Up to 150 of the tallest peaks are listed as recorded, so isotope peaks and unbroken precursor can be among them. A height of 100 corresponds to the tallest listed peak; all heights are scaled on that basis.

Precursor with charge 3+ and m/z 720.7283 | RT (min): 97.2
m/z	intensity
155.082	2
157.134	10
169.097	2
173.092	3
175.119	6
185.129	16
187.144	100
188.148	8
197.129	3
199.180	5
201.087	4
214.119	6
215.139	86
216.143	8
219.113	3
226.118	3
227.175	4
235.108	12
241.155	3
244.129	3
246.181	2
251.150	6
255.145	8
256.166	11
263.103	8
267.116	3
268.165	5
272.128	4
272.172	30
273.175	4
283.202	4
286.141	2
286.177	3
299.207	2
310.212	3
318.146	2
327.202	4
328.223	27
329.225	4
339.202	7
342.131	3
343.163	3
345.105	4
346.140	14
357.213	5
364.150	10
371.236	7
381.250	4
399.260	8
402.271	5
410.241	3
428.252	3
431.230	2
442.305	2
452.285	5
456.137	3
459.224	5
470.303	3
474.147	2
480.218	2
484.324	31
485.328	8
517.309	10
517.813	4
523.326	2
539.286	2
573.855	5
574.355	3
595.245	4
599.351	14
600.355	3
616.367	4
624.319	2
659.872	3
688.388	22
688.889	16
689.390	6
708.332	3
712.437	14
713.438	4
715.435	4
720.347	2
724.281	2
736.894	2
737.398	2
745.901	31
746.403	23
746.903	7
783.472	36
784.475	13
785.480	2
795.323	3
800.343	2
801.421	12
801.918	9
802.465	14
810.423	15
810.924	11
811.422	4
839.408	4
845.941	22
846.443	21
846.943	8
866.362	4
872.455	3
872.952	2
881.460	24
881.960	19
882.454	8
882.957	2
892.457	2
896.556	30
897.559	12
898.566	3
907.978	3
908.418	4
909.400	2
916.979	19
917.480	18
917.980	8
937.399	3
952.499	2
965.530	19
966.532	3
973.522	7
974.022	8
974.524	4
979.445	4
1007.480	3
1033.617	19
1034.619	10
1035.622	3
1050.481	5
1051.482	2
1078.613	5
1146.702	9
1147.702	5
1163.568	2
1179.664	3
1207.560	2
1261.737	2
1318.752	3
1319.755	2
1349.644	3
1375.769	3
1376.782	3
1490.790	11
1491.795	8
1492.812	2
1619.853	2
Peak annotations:
| m/z | ion |
|---|---|
| 175.12 | y1 +R |
| 272.17 | y2 +P |
| 484.32 | y4 +LV |
| 599.35 | y5 +D |
| 712.44 | y6 +L |
| 783.47 | y7 +A |
| 896.56 | y8 +L |
| 1033.62 | y9 +H |
| 517.31 | y9++ |
| 1146.70 | y10 +L |
| 573.86 | y10++ |
| 1261.74 | y11 +D |
| 1318.75 | y12 +G |
| 659.87 | y12++ |
| 1375.77 | y13 +G |
| 688.39 | y13++ |
| 1490.79 | y14 +N[+0.9840] |
| 745.90 | y14++ |
| 1619.85 | y15 +E |
| 810.42 | y15++ |
| 845.94 | y16++ +A |
| 881.46 | y17++ +A |
| 916.98 | y18++ +A |
| 973.52 | y19++ +L |
| 215.14 | b2 +TL |
| 328.22 | b3 +L |
| 399.26 | b4 +A |
| 255.15 | y2-NH3 |
| 736.89 | y14-H2O++ |
| 801.42 | y15-H2O++ |
| 872.46 | y17-H2O++ |
| 907.98 | y18-H2O++ |
| 197.13 | b2-H2O |
| 310.21 | b3-H2O |
| 381.25 | b4-H2O |
| 452.29 | b5-H2O |
| 523.33 | b6-H2O |
| 187.14 | a2 |
| 157.13 | internal LA-CO |
| 173.09 | internal AE-CO |
| 185.13 | internal LA |
| 199.18 | internal LL-CO |
| 201.09 | internal AE |
| 214.12 | internal AAA |
| 227.18 | internal LL |
| 251.15 | internal LH |
| 256.17 | internal LAA |
| 286.14 | internal GDL |
| 327.20 | internal LAAA |
| 343.16 | internal AAAE |
| 345.11 | internal N[+0.9840]GGD |
| 188.15 | a2 13C |
| 216.14 | b2 13C |
| 273.18 | y2 13C |
| 329.23 | b3 13C |
| 485.33 | y4 13C |
| 517.81 | y9++ 13C |
| 574.36 | y10++ 13C |
| 600.36 | y5 13C |
| 688.89 | y13++ 13C |
| 689.39 | y13++ 13C2 |
| 713.44 | y6 13C |
| 737.40 | y14-H2O++ 13C |
| 746.40 | y14++ 13C |
| 746.90 | y14++ 13C2 |
| 784.48 | y7 13C |
| 785.48 | y7 13C2 |
| 801.92 | y15-H2O++ 13C |
| 810.92 | y15++ 13C |
| 811.42 | y15++ 13C2 |
| 846.44 | y16++ 13C |
| 846.94 | y16++ 13C2 |
| 872.95 | y17-H2O++ 13C |
| 881.96 | y17++ 13C |
| 882.45 | y17++ 13C2 |
| 882.96 | y17++ 13C3 |
| 897.56 | y8 13C |
| 898.57 | y8 13C2 |
| 917.48 | y18++ 13C |
| 917.98 | y18++ 13C2 |
| 974.02 | y19++ 13C |
| 974.52 | y19++ 13C2 |
| 1034.62 | y9 13C |
| 1035.62 | y9 13C2 |
| 1147.70 | y10 13C |
| 1319.76 | y12 13C |
| 1376.78 | y13 13C |
| 1491.80 | y14 13C |
| 1492.81 | y14 13C2 |
Peptide matches: {"TLLAAAEN[+0.9840]GGDLHLALDLVPR": 0.99}
Modified residues: deamidation on N8 | Calculated monoisotopic mass: 2159.1586 Da | Cleavages seen: 18 of 20 | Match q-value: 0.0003 | Protein: Uncharacterized protein (MXAN_1453, Q1DCB3) | Location: 257-277 | Species: Myxococcus xanthus | Stretches of unproven order: T1-L2, L18-V19

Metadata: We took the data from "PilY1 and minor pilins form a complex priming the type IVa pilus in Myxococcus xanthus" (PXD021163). The biological material was derived from Myxococcus xanthus DK 1622. Conditions of this sample: strain: DK1622 derivative. Protease used: trypsin. Instrument | Q Exactive.